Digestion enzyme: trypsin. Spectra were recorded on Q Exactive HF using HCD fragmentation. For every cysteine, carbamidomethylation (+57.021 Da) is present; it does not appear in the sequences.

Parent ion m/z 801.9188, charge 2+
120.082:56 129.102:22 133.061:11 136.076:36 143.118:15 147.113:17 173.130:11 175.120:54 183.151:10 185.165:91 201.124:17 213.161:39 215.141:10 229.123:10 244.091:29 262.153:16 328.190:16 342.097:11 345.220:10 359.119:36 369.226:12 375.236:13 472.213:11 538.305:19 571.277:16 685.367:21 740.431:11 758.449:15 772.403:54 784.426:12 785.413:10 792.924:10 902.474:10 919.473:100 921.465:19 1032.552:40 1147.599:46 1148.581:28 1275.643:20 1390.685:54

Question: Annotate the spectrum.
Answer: 175.120 [y1], 262.153 [y2], 375.236 [y3], 538.305 [y4], 685.367 [y5], 772.403 [y6], 919.473 [y7], 1032.552 [y8], 1147.599 [y9], 1275.643 [y10], 1390.685 [y11], 213.161 [b2], 328.190 [b3], 571.277 [b5], 185.165 [a2], 792.924 [precursor-H2O^2], 173.130 [int LS-CO], 201.124 [int LS], 120.082 [immonium F], 136.076 [immonium Y]

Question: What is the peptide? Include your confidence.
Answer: LVDQN(deam)IFSFYLSR
Confidence: firm
Close rivals: none

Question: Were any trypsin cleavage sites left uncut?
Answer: None present.